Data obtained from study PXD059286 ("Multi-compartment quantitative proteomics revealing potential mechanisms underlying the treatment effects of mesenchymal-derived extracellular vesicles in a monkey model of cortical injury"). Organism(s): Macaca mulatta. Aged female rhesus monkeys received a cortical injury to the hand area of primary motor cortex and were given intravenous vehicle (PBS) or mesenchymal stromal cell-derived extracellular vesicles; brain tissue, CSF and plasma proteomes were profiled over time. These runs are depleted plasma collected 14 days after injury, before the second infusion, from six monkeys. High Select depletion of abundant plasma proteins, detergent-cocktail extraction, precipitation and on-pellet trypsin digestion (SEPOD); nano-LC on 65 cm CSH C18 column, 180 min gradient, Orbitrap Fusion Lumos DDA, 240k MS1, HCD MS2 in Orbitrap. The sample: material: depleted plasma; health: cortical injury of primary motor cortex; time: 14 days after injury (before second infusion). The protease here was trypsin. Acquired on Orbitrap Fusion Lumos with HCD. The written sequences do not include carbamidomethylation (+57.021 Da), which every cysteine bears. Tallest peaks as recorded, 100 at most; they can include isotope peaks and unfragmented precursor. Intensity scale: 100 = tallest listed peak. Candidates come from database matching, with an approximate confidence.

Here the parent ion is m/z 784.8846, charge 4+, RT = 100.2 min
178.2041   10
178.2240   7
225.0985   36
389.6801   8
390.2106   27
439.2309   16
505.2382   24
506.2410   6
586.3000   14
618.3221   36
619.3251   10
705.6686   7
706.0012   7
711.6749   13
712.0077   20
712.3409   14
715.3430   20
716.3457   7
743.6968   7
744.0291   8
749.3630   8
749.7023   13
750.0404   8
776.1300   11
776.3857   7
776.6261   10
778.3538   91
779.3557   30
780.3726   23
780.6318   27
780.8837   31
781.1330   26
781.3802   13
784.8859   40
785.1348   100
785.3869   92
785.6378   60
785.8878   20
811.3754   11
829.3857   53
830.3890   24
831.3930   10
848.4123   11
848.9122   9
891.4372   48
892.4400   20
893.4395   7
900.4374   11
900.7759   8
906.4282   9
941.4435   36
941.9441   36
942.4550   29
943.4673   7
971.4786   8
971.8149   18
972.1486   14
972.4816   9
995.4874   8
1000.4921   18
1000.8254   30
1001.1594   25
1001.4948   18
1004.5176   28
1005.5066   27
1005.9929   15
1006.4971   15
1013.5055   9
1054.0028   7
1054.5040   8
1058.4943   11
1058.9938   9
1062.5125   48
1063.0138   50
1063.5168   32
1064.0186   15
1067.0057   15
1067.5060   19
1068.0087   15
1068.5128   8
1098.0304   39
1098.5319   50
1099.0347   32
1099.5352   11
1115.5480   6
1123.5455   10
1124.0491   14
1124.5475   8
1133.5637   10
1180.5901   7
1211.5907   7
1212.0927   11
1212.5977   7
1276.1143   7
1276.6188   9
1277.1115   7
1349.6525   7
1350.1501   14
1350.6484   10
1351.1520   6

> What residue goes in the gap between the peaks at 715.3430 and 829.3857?
Observed difference: 114.0427. Matching residue: asparagine (N). Residue mass: 114.0429.

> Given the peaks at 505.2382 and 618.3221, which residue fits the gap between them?
With a residue mass of 113.0841, leucine or isoleucine (L/I) matches the gap of 113.0839.

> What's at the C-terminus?
Arginine, i.e. R.

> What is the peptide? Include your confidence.
HSTIFENLANKADRDQYELLCLDNTR, 99%

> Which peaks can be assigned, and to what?
p(4+) 13C: 785.1348
p(4+) 13C2: 785.3869
y6: 778.3538
p(4+) 13C3: 785.6378
b7: 829.3857
y18(2+) 13C: 1098.5319
y17(2+) 13C: 1063.0138
y17(2+): 1062.5125
y7: 891.4372
p(4+): 784.8859
y18(2+): 1098.0304
y15(2+) 13C: 941.9441
b2: 225.0985
y15(2+): 941.4435
y5: 618.3221
y17(2+) 13C2: 1063.5168
y18(2+) 13C2: 1099.0347
p-17(4+) 13C: 780.8837
y6 13C: 779.3557
y25(3+) 13C: 1000.8254
y8: 1004.5176
p-17(4+): 780.6318
y3: 390.2106
p-17(4+) 13C2: 781.1330
y25(3+) 13C2: 1001.1594
b7 13C: 830.3890
y4: 505.2382
b6: 715.3430
y7 13C: 892.4400
b18(3+) 13C: 712.0077
b18(2+) 13C: 1067.5060
y24(3+) 13C: 971.8149
y25(3+) 13C3: 1001.4948
y25(3+): 1000.4921
b4: 439.2309
b18(2+): 1067.0057
y17(2+) 13C3: 1064.0186
b18(2+) 13C2: 1068.0087
y22(2+) 13C: 1350.1501
b19(2+) 13C: 1124.0491
y24(3+) 13C2: 972.1486
b18(3+) 13C2: 712.3409
b5: 586.3000
p-17(4+) 13C3: 781.3802
b19(3+) 13C: 749.7023
b18(3+): 711.6749
b7-18: 811.3754
b18-17(2+): 1058.4943
y18(2+) 13C3: 1099.5352
y13(2+): 848.4123
y20(2+) 13C: 1212.0927
y22(2+) 13C2: 1350.6484
y9: 1133.5637
b19(2+): 1123.5455
y5 13C: 619.3251
b7 13C2: 831.3930
b18-17(2+) 13C: 1058.9938
y24(3+) 13C3: 972.4816
y13(2+) 13C: 848.9122
y21(2+) 13C: 1276.6188
b9: 1013.5055
b19(2+) 13C2: 1124.5475
y6(2+): 389.6801
y17-17(2+) 13C: 1054.5040
y24(3+): 971.4786
b19(3+) 13C2: 750.0404
b19(3+): 749.3630
b18(2+) 13C3: 1068.5128
y22(2+): 1349.6525
y21(2+): 1276.1143
y17-17(2+): 1054.0028
y7 13C2: 893.4395
y20(2+) 13C2: 1212.5977
y21(2+) 13C2: 1277.1115
y20(2+): 1211.5907
b6 13C: 716.3457
y4 13C: 506.2410
y22(2+) 13C3: 1351.1520

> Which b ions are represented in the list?
b2, b4, b5, b6, b7, b9, b18 and b19.